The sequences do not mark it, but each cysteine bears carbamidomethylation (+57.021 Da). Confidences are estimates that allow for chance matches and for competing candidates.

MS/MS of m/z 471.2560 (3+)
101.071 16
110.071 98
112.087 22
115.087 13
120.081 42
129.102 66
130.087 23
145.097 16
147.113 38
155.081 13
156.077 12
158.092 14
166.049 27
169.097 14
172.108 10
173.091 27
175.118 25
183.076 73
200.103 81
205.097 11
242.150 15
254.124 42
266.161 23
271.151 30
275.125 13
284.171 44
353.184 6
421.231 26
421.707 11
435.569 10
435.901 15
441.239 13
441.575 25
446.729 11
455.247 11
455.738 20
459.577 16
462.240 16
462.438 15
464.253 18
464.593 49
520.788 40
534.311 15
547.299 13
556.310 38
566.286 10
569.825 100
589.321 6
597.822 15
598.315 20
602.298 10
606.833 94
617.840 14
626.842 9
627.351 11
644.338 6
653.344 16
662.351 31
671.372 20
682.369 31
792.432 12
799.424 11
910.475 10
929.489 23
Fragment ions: y1 +K 147.113, y2 +H 284.171, y3 +H 421.231, y4 +L 534.311, y5 +H 671.372, y6 +Q 799.424, y7²⁺ +Q 464.253, y8²⁺ +L 520.788, y9²⁺ +A 556.310, y10²⁺ +T 606.833, b2 +AQ 200.103, y1-H2O 129.102, y1-NH3 130.087, y2-H2O 266.161, y7-NH3²⁺ 455.738, y10-H2O²⁺ 597.822, y10-NH3²⁺ 598.315, y11-NH3²⁺ 662.351, b2-NH3 183.076, a2 172.108, internal TA-CO 145.097, internal TA-H2O 155.081, internal TA 173.091, internal LQ 242.150, internal HH 275.125, immonium Q 101.071, immonium H 110.071
Shortlist:
1. AQTALQQHLHHK, 99%
Mods: none
Formula: C61H98N22O17
Share of listed intensity explained: 56%
Bond coverage: 10 of 11
Source protein: Methylcytosine dioxygenase TET3 (TET3, O43151)
Residues: 524-535

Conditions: Species sampled: Homo sapiens. Recorded for this sample: method: label-free. The digesting enzyme was trypsin. How were the ions fragmented? By HCD.